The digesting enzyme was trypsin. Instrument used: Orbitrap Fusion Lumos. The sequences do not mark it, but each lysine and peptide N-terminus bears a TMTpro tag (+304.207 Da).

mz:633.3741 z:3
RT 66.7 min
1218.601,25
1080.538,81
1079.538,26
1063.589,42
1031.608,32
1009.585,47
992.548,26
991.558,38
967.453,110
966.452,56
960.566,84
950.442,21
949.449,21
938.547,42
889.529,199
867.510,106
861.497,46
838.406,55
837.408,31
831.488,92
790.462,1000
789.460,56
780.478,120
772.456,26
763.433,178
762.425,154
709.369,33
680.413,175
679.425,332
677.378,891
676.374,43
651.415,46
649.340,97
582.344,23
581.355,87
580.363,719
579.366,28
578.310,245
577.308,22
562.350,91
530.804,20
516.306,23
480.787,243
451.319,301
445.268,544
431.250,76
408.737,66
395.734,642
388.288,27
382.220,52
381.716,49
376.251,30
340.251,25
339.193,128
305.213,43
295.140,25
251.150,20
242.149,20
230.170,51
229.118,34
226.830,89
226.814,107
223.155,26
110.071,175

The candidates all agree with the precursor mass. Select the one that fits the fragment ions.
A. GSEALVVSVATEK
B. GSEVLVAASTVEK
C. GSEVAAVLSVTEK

GSEVLVAASTVEK, listed as B.

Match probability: 0.99
Marked peaks:
mz,ion
229.12,internal EV
242.15,internal VAA
305.21,cleaved tag
451.32,y1
562.35,y2-18
578.31,b3
580.36,y2
677.38,b4
679.43,y3
772.46,b5-18
780.48,y4
790.46,b5
867.51,y5
889.53,b6
938.55,y6
960.57,b7
992.55,y7-17
1009.59,y7
1031.61,b8